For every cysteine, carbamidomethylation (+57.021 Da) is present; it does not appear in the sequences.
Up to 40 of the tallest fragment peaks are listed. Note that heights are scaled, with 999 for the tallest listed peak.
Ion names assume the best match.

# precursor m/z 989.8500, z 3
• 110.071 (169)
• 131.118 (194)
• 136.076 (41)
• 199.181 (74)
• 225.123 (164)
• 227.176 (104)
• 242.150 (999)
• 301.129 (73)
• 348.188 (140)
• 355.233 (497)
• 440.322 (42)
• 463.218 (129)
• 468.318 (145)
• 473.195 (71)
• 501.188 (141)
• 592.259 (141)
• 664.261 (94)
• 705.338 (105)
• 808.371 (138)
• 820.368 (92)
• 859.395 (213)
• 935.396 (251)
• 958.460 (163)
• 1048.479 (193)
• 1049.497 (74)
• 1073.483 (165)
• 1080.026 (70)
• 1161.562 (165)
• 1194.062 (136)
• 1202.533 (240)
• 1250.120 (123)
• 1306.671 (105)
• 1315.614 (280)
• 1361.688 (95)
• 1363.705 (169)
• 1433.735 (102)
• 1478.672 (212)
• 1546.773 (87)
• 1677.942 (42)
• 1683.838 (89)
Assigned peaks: y3 (348.188) | y4 (463.218) | y5 (592.259) | y6 (705.338) | y7 (820.368) | y8 (935.396) | y9 (1048.479) | y10 (1161.562) | y12 (1361.688) | y14 (1546.773) | y15 (1683.838) | y22(2+) (1250.120) | y23(2+) (1306.671) | b2 (242.150) | b3 (355.233) | b4 (468.318) | b2-17 (225.123) | a4 (440.322) | internal-II-28 (199.181) | internal-II (227.176) | Imm-H (110.071)
Leading candidate: LQIIIEVTEMLHNASLLIDDIEDNSK with an M+1 precursor
Assignment confidence: 90%
Mods: none; Molecular formula: C129H216N32O45S; Share of listed intensity explained: 60%; Bonds covered: 14 of 25; From protein: Geranylgeranyl pyrophosphate synthase (GGPS1, O95749); Protein's organism: Homo sapiens; Neutral mass: 2966.528 Da (M+1 peak); Residues the ladder does not order: L1-Q2, I5-L11, N13-A14, S15-L16, N24-K26

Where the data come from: Species of origin: Homo sapiens. Protease: trypsin. Fragmentation was done with HCD.